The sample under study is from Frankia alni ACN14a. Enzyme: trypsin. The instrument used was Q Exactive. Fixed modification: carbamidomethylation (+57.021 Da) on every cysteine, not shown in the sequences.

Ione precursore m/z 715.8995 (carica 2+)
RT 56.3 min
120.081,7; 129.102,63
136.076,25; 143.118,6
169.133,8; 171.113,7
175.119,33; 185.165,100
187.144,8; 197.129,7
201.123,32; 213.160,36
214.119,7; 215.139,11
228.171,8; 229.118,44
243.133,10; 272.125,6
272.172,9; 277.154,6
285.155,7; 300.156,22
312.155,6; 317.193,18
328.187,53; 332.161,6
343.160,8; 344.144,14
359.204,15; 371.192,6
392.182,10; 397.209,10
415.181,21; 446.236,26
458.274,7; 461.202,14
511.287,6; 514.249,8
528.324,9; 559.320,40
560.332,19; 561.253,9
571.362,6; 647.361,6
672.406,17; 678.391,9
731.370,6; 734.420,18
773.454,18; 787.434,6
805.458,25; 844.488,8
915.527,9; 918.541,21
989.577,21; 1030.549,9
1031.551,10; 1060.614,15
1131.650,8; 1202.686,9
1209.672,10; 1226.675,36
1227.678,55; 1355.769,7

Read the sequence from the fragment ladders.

Precursor m/z = 715.8995, charge = 2+, neutral mass = 1429.784 Da.

y series | from C-terminus | start H2O + H+ (19.018):
y1 175.119: +156.101 = R
y2 272.172: +97.053 = P
y3 359.204: +87.032 = S
y4 458.274: +99.070 = V
y5 571.362: +113.088 = L/I
y6 734.420: +163.058 = Y
y7 805.458: +71.038 = A
y8 918.541: +113.083 = L/I
y9 989.577: +71.036 = A
y10 1060.614: +71.037 = A
y11 1131.650: +71.036 = A
y12 1202.686: +71.036 = A
Interval from the last y ion to the full peptide (MH+): 228.11 = possibly D + L/I, or E + V, or M + P, or N + N

Series: b; read from: N-terminus; start: a proton (1.007):
b2 229.118: +228.111 = possibly D + L/I, or E + V, or M + P
b3 300.156: +71.038 = A
b4 371.192: +71.036 = A

Putting the steps together: [228.111 Da]AAAALAYLVSPR. This is not a full sequence. Read L as L or I.

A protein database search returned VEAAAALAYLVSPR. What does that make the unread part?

VE accounts for the 228.111 gap (calc. 228.111).
The peptide's calculated mass is 1429.793 Da.

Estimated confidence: 90%
Interpreted peaks: y1 = 175.119 | y2 = 272.172 | y3 = 359.204 | y4 = 458.274 | y5 = 571.362 | y6 = 734.420 | y7 = 805.458 | y8 = 918.541 | y9 = 989.577 | y10 = 1060.614 | y11 = 1131.650 | y12 = 1202.686 | b2 = 229.118 | b3 = 300.156 | b4 = 371.192 | a2 = 201.123 | int(AAA) = 214.119 | int(EAA) = 272.125 | int(AAAA) = 285.155 | int(EAAA) = 343.160 | Y immonium = 136.076
Likely interfering peptide: VIDLYSVKPVDAATLLEAAR (3+), giving b2 = 213.160 | y3 = 317.193 | b3 = 328.187 | y4 = 446.236 | y5 = 559.320 | y6 = 672.406 | y7 = 773.454 | y8 = 844.488 | y9 = 915.527 | y10 = 1030.549 | y12 = 1226.675